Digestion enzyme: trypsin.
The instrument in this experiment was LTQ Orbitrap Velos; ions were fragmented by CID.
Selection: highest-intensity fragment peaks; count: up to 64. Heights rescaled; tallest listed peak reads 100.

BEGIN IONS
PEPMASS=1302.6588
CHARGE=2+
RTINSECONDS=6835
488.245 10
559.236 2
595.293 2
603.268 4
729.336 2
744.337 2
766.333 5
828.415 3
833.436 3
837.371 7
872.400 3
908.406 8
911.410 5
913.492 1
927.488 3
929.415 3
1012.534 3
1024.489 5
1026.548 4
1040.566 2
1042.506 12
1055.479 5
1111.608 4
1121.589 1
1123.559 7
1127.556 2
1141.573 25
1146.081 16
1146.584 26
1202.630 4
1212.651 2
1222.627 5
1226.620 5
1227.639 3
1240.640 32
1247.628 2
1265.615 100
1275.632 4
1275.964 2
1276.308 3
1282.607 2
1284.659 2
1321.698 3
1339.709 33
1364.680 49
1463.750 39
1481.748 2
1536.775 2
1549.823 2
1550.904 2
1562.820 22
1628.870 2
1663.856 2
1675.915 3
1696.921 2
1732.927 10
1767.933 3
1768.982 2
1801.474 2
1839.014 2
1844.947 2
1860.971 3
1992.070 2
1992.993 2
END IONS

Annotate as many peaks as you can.
y4: 488.245
PMAMQ internal: 559.236
b6-H2O: 595.293
y5: 603.268
b7: 744.337
y6: 766.333
y7: 837.371
b8: 872.400
y8: 908.406
b9-H2O: 911.410
b9: 929.415
b10-H2O: 1024.489
b10: 1042.506
y9: 1055.479
b11-H2O: 1123.559
b11: 1141.573
y21++: 1146.081
y21++ iso1: 1146.584
y22++: 1202.630
a12: 1212.651
b12-H2O: 1222.627
b12: 1240.640
y11: 1265.615
b13-H2O: 1321.698
b13: 1339.709
y12: 1364.680
y13: 1463.750
y14: 1562.820
y15: 1675.915
b16: 1696.921
y16: 1732.927
b17: 1767.933
y17: 1860.971

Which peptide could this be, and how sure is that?
1. EALPMAMQGLVVVPLFAAYDPESR	near certain, 99%